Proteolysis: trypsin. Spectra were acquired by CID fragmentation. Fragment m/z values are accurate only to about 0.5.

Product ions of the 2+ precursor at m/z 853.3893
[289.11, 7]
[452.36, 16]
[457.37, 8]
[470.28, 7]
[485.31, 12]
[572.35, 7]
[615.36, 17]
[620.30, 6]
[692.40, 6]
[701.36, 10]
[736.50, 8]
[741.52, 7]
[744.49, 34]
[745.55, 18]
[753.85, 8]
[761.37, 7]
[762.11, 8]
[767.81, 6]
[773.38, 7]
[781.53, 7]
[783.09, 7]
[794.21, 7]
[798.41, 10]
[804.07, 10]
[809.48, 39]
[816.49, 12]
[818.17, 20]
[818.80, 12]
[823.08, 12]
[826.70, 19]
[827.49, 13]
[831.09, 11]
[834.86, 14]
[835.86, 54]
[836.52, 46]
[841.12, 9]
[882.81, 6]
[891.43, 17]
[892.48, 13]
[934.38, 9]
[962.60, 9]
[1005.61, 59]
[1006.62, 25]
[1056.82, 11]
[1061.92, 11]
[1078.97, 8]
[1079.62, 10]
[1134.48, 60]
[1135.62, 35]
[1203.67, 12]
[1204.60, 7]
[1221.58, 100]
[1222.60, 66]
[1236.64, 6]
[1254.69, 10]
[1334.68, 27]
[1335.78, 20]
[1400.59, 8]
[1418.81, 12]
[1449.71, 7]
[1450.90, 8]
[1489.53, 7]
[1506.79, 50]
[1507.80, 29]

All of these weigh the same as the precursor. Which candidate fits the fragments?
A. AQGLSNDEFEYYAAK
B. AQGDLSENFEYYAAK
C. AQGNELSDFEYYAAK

AQGDLSENFEYYAAK, listed as B. Matched fragment ions of the b and y series: 13 for A, 18 for B and 13 for C.

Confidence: 99%
Peak annotations:
  289.11 y3
  452.36 y4
  457.37 a5
  485.31 b5
  572.35 b6
  615.36 y5
  701.36 b7
  744.49 y6
  745.55 y6 M+1
  753.85 y13^2+
  798.41 b8-NH3
  818.17 y14^2+
  891.43 y7
  962.60 b9
  1005.61 y8
  1006.62 y8 M+1
  1134.48 y9
  1135.62 y9 M+1
  1203.67 y10-H2O
  1221.58 y10
  1222.60 y10 M+1
  1236.64 b11-H2O
  1254.69 b11
  1334.68 y11
  1335.78 y11 M+1
  1400.59 b12-NH3
  1449.71 y12
  1489.53 y13-NH3
  1506.79 y13
  1507.80 y13 M+1